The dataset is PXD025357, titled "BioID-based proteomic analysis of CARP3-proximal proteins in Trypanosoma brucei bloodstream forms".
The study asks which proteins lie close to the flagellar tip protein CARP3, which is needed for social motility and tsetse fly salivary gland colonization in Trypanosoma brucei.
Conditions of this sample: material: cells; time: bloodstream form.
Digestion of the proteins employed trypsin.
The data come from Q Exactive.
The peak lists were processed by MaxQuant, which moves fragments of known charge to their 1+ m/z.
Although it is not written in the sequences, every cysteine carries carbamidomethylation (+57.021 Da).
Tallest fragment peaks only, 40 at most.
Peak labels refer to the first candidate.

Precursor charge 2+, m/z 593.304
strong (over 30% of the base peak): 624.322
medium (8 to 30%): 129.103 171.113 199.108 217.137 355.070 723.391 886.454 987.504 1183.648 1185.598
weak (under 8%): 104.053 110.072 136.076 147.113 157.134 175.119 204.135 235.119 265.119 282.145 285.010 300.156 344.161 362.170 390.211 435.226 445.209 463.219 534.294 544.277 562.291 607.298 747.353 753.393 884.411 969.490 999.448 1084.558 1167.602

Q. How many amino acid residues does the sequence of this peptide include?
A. 11 residues.

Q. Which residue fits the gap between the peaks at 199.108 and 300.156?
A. The residue matching the gap of 101.048 is threonine (T), residue mass 101.048.

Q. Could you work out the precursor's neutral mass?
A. The expression (m/z − 1.00728) × 2 evaluates to 1184.593 Da.

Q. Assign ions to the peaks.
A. 624.322: y6; 987.504: y9; 886.454: y8; 723.391: y7; 199.108: b2; 1185.598: parent; 171.113: a2; 463.219: b4; 1084.558: y10; 445.209: b4-H2O; 136.076: imm(Y); 175.119: y1; 282.145: b3-H2O; 265.119: int TY; 110.072: imm(H); 362.170: int PTY; 344.161: int PTY-H2O; 562.291: b5; 390.211: y4; 435.226: a4; 534.294: a5; 544.277: b5-H2O; 300.156: b3; 235.119: int PH; 607.298: y6-NH3; 969.490: y9-H2O

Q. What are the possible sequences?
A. TPTYVPHSAGR 0.99

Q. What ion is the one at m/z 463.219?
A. m/z 463.219 is identified as b4, representing the first 4 residues (TPTY), charge 1+.

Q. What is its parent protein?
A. 40S ribosomal protein S5, putative (Tb11.02.4170, Q385D9), residues 31 to 41.

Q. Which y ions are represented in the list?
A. y1, y4, y6, y7, y8, y9 and y10.